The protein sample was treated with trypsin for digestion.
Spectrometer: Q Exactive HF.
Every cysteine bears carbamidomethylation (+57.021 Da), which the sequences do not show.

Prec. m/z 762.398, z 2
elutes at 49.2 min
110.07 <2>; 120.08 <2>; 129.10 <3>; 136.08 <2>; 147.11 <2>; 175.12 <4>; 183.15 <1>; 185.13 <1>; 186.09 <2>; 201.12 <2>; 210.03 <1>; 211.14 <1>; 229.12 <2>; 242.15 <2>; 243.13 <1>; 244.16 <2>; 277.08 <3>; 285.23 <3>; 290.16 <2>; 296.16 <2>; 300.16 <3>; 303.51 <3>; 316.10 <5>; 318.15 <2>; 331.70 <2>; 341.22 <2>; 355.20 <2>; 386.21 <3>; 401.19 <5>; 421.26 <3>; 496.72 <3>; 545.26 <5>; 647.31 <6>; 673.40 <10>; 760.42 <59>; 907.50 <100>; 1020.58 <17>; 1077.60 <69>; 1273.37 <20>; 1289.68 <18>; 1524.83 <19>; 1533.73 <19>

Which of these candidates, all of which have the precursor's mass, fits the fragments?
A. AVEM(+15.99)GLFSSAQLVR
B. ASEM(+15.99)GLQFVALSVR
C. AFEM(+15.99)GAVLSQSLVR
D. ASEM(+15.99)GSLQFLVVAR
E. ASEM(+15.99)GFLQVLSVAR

Choice A (AVEM(+15.99)GLFSSAQLVR). Matched b and y fragment ions: 7 for A, 1 for B, 1 for C, 1 for D and 1 for E.

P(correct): 99%
Labelled peaks:
175.12  y1
673.40  y6
760.42  y7
907.50  y8
1020.58  y9
1077.60  y10
300.16  b3
1289.68  y12-CH4SO
201.12  int. VE-CO
229.12  int. VE
242.15  int. QL
277.08  int. EM(+15.99)
318.15  int. M(+15.99)GL
341.22  int. QLV
120.08  immonium F